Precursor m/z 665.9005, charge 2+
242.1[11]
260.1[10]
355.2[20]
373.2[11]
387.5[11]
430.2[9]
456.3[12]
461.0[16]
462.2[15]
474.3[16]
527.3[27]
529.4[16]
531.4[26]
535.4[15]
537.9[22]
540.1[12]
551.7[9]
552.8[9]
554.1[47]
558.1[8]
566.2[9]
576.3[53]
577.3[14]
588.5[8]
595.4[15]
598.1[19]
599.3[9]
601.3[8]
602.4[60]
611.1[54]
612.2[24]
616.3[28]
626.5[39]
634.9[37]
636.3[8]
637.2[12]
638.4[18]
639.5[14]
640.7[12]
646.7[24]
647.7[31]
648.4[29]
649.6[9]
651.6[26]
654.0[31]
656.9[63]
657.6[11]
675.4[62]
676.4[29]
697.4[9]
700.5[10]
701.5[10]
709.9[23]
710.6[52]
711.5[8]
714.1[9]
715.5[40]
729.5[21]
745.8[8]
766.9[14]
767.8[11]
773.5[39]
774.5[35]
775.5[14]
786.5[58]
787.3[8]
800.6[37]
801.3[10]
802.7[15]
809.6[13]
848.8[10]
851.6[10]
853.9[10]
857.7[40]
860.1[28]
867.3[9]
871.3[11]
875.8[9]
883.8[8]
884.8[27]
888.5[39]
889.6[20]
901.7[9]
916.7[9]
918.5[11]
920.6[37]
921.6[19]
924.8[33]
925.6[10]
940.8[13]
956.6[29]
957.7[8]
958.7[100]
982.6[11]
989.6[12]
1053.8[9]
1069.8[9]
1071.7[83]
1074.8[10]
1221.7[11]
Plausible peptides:
- [Carbamidomethyl]-TTLTAAIATVLAK, probability 45%
Precursor neutral mass: 1329.786 Da
Identified fragments:
531.4: y5
602.4: y6
715.5: y7
786.5: y8
857.7: y9
958.7: y10
1071.7: y11
260.1: b2
373.2: b3
474.3: b4
616.3: b6
729.5: b7
800.6: b8
242.1: b2-H2O
355.2: b3-H2O
456.3: b4-H2O
527.3: b5-H2O
982.6: b10-H2O
588.5: a6
656.9: precursor-H2O²⁺

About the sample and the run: Taxonomy: Staphylococcus aureus subsp. aureus str. Newman. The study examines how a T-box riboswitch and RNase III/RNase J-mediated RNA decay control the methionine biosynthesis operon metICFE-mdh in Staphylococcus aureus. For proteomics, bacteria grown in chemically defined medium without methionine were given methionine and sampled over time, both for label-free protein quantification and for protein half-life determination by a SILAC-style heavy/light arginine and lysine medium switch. Experimental condition: strain: Newman; material: cells; medium: chemically defined medium without methionine; treatment: methionine addition after methionine deprivation; dose: 10 mM methionine; time: 240 min after methionine addition; method: Orbitrap Elite, label-free. The digest was prepared with trypsin. Dissociation method: CID. Low-resolution MS/MS; allow 0.5 m/z on fragment masses.